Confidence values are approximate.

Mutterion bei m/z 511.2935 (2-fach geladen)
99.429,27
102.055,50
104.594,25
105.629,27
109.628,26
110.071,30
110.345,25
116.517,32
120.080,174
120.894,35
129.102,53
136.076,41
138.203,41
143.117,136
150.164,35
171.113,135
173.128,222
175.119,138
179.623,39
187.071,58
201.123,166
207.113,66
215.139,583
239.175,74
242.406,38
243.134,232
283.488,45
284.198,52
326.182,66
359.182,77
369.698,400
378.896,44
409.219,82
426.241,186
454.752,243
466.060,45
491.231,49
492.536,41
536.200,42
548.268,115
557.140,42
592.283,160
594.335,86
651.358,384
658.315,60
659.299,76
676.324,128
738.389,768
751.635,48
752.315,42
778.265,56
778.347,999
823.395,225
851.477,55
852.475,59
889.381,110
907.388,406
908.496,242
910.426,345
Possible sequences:
* LGLSGGKFSR (high)
Modifications: none
Chemical formula: C45H76N14O13
Calculated monoisotopic mass: 1020.5716 Da
Mass error: +0.8 ppm
Cleavages seen: 7 of 9
Protein: Uncharacterized protein (Fjoh_0601, A5FMD1)
Protein positions: 482-491
Protein's organism: Flavobacterium johnsoniae
Measured neutral mass: 1020.572 Da
Residues the ladder does not order: G6-K7, F8-S9
Peak annotations: 120.080 = immonium F | 143.117 = a2 | 171.113 = b2 | 175.119 = y1 | 284.198 = b3 | 326.182 = y6++ | 369.698 = y7++ | 409.219 = y3 | 426.241 = y8++ | 454.752 = y9++ | 594.335 = y5 | 651.358 = y6 | 738.389 = y7 | 851.477 = y8 | 852.475 = y8 13C | 908.496 = y9
Probably co-isolated: LSFQDQTGK (2+), giving 201.123 = b2 | 548.268 = y5 | 676.324 = y6 | 823.395 = y7 | 910.426 = y8

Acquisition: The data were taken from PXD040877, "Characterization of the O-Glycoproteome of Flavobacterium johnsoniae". The sample under study is from Flavobacterium johnsoniae UW101. The sample: strain: UW101; extract: SDS-PAGE gel bands, trypsin digest. Cleaved with trypsin. What were the spectra measured on? Orbitrap Fusion Lumos.